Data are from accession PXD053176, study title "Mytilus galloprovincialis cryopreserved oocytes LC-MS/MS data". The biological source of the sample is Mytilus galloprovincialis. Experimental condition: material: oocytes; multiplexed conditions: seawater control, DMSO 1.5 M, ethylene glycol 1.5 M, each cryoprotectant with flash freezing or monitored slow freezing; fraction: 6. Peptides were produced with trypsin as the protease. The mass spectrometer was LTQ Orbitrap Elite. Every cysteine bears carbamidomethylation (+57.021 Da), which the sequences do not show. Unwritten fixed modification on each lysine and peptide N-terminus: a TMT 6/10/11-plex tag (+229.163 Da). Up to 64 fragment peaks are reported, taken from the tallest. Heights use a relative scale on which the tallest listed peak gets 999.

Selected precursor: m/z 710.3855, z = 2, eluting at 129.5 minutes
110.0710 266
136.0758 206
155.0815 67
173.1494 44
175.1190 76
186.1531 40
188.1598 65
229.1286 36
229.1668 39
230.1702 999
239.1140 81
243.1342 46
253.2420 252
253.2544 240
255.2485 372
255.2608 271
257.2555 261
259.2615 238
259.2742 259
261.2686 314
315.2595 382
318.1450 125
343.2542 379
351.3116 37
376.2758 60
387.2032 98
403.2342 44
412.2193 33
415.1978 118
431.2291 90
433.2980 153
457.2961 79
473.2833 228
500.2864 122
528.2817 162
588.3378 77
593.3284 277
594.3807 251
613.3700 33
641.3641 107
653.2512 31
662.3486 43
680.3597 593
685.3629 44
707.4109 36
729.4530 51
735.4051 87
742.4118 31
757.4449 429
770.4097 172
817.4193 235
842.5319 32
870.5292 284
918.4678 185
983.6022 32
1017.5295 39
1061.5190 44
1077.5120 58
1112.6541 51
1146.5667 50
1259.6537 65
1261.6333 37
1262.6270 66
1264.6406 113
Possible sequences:
  LNMFPDGGIAR (0.99)
Calculated mass: 1418.7543 Da | Backbone bonds with an ion: 7 of 10 | Residues whose order the peaks leave open: P5-D6, I9-A10
Fragment ions:
110.0710 266 n/a
136.0758 206 n/a
155.0815 67 n/a
173.1494 44 n/a
175.1190 76 y1
186.1531 40 n/a
188.1598 65 n/a
229.1286 36 y2-17
229.1668 39 n/a
230.1702 999 whole tag
239.1140 81 n/a
243.1342 46 n/a
253.2420 252 n/a
253.2544 240 n/a
255.2485 372 n/a
255.2608 271 n/a
257.2555 261 n/a
259.2615 238 n/a
259.2742 259 n/a
261.2686 314 n/a
315.2595 382 a1
318.1450 125 n/a
343.2542 379 b1
351.3116 37 n/a
376.2758 60 n/a
387.2032 98 n/a
403.2342 44 n/a
412.2193 33 n/a
415.1978 118 n/a
431.2291 90 n/a
433.2980 153 n/a
457.2961 79 b2
473.2833 228 y5
500.2864 122 n/a
528.2817 162 n/a
588.3378 77 b3
593.3284 277 n/a
594.3807 251 n/a
613.3700 33 n/a
641.3641 107 n/a
653.2512 31 n/a
662.3486 43 n/a
680.3597 593 n/a
685.3629 44 y7
707.4109 36 a4
729.4530 51 n/a
735.4051 87 b4
742.4118 31 n/a
757.4449 429 n/a
770.4097 172 n/a
817.4193 235 n/a
842.5319 32 n/a
870.5292 284 n/a
918.4678 185 n/a
983.6022 32 n/a
1017.5295 39 n/a
1061.5190 44 b8
1077.5120 58 y10
1112.6541 51 n/a
1146.5667 50 n/a
1259.6537 65 n/a
1261.6333 37 n/a
1262.6270 66 n/a
1264.6406 113 n/a